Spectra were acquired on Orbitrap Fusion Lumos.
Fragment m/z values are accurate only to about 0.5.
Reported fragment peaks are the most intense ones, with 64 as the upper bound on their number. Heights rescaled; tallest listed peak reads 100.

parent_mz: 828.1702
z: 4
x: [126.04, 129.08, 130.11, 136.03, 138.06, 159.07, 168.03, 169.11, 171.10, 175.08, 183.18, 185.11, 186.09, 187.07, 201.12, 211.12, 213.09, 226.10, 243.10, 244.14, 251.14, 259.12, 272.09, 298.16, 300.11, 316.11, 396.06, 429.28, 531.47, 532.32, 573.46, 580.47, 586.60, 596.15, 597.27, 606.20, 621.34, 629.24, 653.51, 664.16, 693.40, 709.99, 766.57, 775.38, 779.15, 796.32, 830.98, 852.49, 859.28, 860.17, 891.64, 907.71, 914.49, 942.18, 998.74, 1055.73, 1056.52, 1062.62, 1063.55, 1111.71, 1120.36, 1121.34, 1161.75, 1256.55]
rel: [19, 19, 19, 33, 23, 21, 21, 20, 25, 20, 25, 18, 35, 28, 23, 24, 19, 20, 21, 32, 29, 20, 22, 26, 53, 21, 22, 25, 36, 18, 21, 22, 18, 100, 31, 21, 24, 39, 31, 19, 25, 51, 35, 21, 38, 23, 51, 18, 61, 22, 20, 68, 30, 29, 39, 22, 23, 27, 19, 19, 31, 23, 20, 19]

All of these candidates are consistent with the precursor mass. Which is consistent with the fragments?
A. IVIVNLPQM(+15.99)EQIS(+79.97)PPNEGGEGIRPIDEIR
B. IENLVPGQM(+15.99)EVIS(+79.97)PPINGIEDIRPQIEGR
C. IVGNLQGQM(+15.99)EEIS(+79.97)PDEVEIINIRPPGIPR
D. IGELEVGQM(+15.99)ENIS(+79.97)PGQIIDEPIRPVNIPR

Choose D, IGELEVGQM(+15.99)ENIS(+79.97)PGQIIDEPIRPVNIPR. Looking at matched b and y ions, we get 4 for A, 4 for B, 6 for C and 13 for D.

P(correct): 0.99
Matched peaks:
- 171.10: b2
- 175.08: y1
- 272.09: y2 or a3
- 300.11: b3
- 531.47: y9^2+
- 596.15: y10^2+
- 653.51: y11^2+
- 709.99: y12^2+
- 766.57: y13^2+
- 830.98: y14^2+
- 859.28: y15^2+
- 907.71: y16^2+
- 942.18: y17-98^2+
- 998.74: y18-98^2+
- 1055.73: y19-98^2+
- 1120.36: y20-98^2+